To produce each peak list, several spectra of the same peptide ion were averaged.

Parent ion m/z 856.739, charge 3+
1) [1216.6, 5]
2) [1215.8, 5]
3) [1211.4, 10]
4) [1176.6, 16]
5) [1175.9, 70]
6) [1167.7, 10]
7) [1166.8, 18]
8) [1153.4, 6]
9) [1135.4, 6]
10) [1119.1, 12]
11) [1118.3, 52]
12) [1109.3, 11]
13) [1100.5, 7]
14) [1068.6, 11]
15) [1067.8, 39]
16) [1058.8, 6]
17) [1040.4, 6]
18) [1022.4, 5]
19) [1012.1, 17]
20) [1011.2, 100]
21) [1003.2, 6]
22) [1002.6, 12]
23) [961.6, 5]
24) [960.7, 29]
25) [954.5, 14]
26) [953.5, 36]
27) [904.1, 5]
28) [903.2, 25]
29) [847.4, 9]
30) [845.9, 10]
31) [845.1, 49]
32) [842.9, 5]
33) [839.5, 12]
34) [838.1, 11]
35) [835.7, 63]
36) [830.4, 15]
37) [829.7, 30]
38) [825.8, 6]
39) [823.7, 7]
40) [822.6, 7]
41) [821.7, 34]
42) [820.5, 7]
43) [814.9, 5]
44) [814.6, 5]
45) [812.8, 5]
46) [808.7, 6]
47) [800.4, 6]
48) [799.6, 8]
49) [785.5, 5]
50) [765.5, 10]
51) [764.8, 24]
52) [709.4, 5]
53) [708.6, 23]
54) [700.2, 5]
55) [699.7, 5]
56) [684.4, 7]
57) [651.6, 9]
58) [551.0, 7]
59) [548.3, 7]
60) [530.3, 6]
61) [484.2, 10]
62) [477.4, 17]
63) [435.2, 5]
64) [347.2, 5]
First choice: M(ox)ADTLTDYLLNSNFPATSIHGDR
Confidence: high, 99%
Backbone bonds with an ion: 17 of 22
Species: Schizosaccharomyces pombe
Fragment ions: [(347.2, "y3"), (435.2, "b4"), (477.4, "y9^2+"), (484.2, "y4"), (530.3, "b5-H2O"), (548.3, "b5"), (551.0, "y10^2+"), (651.6, "y12^2+"), (684.4, "y6"), (708.6, "y13^2+"), (764.8, "y14^2+"), (785.5, "y7"), (799.6, "b14-H2O^2+"), (821.7, "y15^2+"), (839.5, "y8-NH3"), (903.2, "y16^2+"), (953.5, "y9"), (954.5, "y9 isotope"), (960.7, "y17^2+"), (1011.2, "y18^2+"), (1022.4, "b9-H2O"), (1040.4, "b9"), (1067.8, "y19^2+"), (1100.5, "y10"), (1109.3, "y20-H2O^2+"), (1118.3, "y20^2+"), (1153.4, "b10"), (1166.8, "y21-H2O^2+"), (1175.9, "y21^2+"), (1211.4, "y22^2+")]

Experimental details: Species: Schizosaccharomyces pombe. Ions fragmented via CID. Expect fragment mass errors of up to 0.5 m/z.